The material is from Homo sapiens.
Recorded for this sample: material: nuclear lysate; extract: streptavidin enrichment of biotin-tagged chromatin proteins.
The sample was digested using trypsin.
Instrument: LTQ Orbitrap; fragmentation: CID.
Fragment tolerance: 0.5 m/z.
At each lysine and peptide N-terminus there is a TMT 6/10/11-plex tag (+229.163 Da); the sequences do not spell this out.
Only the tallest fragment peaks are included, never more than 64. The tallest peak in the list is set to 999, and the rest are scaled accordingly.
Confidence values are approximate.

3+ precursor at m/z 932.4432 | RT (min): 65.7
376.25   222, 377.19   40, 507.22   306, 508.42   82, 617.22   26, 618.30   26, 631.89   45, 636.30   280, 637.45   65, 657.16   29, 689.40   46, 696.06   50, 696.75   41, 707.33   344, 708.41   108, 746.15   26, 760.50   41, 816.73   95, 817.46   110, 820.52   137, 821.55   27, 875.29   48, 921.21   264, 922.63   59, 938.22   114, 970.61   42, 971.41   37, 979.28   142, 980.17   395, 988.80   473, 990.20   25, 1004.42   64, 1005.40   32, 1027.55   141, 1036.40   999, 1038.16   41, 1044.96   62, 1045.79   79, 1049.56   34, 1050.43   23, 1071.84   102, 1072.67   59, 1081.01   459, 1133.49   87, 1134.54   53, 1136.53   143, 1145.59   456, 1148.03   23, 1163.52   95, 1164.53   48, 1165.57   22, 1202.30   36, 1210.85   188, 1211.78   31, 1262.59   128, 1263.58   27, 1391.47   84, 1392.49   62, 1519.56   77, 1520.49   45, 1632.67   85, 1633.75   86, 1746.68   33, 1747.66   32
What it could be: {"EEEEEEEEEQLNQTLAEMK": "99%"}
Formula: C110[13C]8H189N25[15N]2O48S | Calculated mass: 2794.3108 Da | Error: -1.1 ppm | Share of listed intensity explained: 69% | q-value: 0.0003 | Protein match: pre-rRNA 2'-O-ribose RNA methyltransferase FTSJ3 (FTSJ3, Q8IY81) | Location: 358-376 | Residues the ladder does not order: E1-E3
Fragment annotation: 376.25: y1 +K | 507.22: y2 +M | 636.30: y3 +E | 707.33: y4 +A | 820.52: y5 +L | 921.21: y6 +T | 1049.56: y7 +Q | 1163.52: y8 +N | 617.22: b3 +EEE | 746.15: b4 +E | 875.29: b5 +E | 1004.42: b6 +E | 1133.49: b7 +E | 1262.59: b8 +E | 1391.47: b9 +E | 1519.56: b10 +Q | 760.50: b10^2+ | 1632.67: b11 +L | 816.73: b11^2+ | 1746.68: b12 +N | 938.22: b13^2+ +Q | 988.80: b14^2+ +T | 1044.96: b15^2+ +L | 618.30: y3-H2O | 689.40: y4-H2O | 979.28: b14-H2O^2+ | 1036.40: b15-H2O^2+ | 1071.84: b16-H2O^2+ or b16-NH3^2+ | 1210.85: b18^2+ or y18-NH3^2+ | 377.19: y1 M+1 | 637.45: y3 M+1 | 708.41: y4 M+1 | 821.55: y5 M+1 | 1005.40: b6 M+1 | 1050.43: y7 M+1 | 1134.54: b7 M+1 | 1164.53: y8 M+1 | 1263.58: b8 M+1 | 1392.49: b9 M+1 | 1520.49: b10 M+1 | 1633.75: b11 M+1 | 1747.66: b12 M+1